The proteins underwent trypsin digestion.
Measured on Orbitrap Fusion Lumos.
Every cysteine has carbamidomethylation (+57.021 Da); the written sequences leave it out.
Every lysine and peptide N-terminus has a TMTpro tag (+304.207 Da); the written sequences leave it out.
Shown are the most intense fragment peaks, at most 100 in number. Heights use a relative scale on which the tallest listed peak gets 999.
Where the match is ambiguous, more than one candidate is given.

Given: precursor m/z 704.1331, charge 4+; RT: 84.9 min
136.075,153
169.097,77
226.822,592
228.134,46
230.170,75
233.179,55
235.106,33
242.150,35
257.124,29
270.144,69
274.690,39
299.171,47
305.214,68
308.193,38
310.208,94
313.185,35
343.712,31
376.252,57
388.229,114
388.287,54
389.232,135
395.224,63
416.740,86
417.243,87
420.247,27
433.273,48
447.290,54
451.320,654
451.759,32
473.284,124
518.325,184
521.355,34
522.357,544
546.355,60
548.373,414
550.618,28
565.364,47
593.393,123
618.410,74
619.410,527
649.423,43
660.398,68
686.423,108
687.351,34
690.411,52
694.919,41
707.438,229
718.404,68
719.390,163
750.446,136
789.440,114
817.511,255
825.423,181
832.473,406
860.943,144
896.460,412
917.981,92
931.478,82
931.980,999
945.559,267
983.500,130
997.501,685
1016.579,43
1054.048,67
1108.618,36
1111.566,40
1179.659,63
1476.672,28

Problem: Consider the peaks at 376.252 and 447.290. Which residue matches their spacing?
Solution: The gap equals 71.038 and corresponds to alanine (A), which has a residue mass of 71.037.

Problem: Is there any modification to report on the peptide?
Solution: Modifications to report: none.

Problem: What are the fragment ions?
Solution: 169.097 int AP | 228.134 int IN | 235.106 int FS | 257.124 int NAA | 299.171 int INA | 305.214 cleaved tag | 376.252 b1 | 447.290 b2 | 451.320 y1 | 518.325 b3 | 522.357 y2 | 593.393 y3 | 686.423 b5 | 690.411 y4-17 | 707.438 y4 | 718.404 y11(2+) | 825.423 b13(2+) | 860.943 b14(2+) | 896.460 b15(2+) | 931.980 b16(2+) | 997.501 b17(2+) | 1054.048 b18(2+)

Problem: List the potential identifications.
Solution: AAAPAFSEESIRDAAAMINAAK
Assignment confidence: confident

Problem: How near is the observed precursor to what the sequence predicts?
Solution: Theoretical m/z = 704.1332, thus error = -0.2 ppm.

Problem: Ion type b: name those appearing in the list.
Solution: b1, b2, b3, b5, b13, b14, b15, b16, b17 and b18.

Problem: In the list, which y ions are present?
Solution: y1, y2, y3, y4 and y11.